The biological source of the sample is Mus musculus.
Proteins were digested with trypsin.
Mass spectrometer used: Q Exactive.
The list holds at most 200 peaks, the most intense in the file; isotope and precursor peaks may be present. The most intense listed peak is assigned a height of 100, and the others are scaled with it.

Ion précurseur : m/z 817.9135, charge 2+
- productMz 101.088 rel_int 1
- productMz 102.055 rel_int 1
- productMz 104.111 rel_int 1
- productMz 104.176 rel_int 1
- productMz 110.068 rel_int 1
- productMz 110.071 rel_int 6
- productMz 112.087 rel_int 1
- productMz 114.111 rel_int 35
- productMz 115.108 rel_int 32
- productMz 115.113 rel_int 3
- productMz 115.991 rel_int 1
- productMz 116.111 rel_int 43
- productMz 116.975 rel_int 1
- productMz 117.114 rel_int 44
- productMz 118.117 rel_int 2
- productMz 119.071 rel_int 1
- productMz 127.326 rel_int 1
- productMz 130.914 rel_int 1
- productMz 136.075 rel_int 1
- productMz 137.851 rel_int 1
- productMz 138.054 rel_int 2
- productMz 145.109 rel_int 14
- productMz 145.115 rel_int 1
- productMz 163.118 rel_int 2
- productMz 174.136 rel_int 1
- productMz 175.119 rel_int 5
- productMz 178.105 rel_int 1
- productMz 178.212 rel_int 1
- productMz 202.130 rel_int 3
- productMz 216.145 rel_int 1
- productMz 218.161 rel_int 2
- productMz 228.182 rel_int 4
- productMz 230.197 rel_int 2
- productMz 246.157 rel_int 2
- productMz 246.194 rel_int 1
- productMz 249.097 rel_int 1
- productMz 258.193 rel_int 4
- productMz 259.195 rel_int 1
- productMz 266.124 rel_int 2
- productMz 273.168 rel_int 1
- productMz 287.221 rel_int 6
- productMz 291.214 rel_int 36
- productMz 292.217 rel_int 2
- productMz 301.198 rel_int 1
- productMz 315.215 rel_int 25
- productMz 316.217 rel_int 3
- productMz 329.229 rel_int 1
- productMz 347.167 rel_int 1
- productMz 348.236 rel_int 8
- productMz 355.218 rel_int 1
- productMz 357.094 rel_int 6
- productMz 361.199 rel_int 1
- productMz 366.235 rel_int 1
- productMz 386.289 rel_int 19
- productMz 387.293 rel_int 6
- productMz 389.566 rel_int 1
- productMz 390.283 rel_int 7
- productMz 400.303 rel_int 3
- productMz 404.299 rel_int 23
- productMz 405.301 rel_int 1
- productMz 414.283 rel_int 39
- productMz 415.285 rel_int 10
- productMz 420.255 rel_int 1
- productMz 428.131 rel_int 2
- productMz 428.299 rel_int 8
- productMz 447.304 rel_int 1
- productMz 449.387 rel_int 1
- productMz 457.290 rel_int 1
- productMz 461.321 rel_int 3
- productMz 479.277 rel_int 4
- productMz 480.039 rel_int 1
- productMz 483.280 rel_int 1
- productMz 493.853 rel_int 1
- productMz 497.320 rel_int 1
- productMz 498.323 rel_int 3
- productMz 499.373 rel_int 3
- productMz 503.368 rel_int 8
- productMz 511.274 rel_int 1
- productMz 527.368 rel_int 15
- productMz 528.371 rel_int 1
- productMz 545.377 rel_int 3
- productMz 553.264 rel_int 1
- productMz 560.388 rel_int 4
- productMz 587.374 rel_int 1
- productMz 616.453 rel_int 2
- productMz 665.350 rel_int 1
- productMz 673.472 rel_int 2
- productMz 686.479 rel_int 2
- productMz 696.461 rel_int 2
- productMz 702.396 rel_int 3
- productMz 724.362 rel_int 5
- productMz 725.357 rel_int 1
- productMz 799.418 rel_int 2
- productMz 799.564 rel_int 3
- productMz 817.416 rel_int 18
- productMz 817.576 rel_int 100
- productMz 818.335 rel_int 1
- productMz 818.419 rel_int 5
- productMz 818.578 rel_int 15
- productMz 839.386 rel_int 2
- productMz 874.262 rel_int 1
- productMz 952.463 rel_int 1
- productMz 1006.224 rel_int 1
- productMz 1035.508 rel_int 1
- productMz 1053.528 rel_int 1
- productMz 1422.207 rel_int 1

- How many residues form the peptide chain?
  12 residues long.

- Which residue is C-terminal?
  K, that is, lysine.

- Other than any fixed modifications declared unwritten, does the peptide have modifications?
  Yes. Reportable: an iTRAQ 4-plex tag on the N-terminus and an iTRAQ 4-plex tag on K12.

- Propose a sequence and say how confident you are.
  (itraq4)-THQATLDNMMGK(itraq4)
Match confidence: very high
Also possible: none in contention

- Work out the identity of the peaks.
  117.11 -> reporter | 116.11 -> reporter | 291.21 -> y1 | 114.11 -> reporter | 115.11 -> reporter | 145.11 -> tag ion | 348.24 -> y2 | 110.07 -> imm. H | 724.36 -> y5 | 479.28 -> y3 | 115.11 -> reporter | 292.22 -> y1 13C | 246.16 -> b1 | 118.12 -> reporter 13C | 218.16 -> a1 | 839.39 -> y6 | 952.46 -> y7 | 1053.53 -> y8 | 665.35 -> b5-H2O | 355.22 -> a2 | 511.27 -> b3 | 483.28 -> a3 | 1035.51 -> y8-H2O

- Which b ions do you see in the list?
  b1 and b3.

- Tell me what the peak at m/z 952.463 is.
  Identity of m/z 952.463: y7 - the last 7 residues (LDNMMGK), charge 1+.